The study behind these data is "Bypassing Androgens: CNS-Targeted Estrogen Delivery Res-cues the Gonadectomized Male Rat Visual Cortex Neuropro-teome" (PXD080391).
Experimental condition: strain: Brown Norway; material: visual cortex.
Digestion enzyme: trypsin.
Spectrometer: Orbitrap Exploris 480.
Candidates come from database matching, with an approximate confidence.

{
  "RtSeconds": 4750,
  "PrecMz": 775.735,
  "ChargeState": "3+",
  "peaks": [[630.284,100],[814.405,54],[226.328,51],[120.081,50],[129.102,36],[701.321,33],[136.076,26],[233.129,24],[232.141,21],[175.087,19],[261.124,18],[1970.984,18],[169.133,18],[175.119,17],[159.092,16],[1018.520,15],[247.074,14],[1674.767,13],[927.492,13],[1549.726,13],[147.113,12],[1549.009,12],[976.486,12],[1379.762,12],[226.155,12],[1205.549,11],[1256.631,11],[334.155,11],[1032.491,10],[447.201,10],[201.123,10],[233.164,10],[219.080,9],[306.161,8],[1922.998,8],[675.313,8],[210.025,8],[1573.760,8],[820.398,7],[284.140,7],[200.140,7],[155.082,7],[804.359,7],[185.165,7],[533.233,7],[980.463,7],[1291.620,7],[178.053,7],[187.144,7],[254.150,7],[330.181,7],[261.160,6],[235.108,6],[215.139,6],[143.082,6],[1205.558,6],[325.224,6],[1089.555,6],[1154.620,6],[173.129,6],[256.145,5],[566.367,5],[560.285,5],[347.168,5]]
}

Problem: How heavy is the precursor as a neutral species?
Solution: Computed: 2324.183 Da. Method: (m/z − 1.00728) × 3.

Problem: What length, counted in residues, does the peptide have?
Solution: It contains 21 residues.

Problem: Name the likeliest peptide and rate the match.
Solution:
- AAPYWLDEPKNLILAPGEDGR (99%)

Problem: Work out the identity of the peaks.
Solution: {"175.119": "y1", "232.141": "y2", "347.168": "y3", "533.233": "y5", "630.284": "y6", "701.321": "y7", "814.405": "y8", "927.492": "y9", "1154.620": "y11", "1379.762": "y13", "1922.998": "y17", "143.082": "b2", "447.201": "int. PYW", "560.285": "int. PYWL", "566.367": "int. PKNLI", "675.313": "int. PYWLD", "804.359": "int. PYWLDE", "136.076": "immonium Y", "159.092": "immonium W"}

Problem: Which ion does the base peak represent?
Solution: The peak at m/z 630.284 comes from y6, that is, the last 6 residues (PGEDGR), charge 1+.

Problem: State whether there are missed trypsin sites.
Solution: The chain stayed uncut after K10, which makes 1.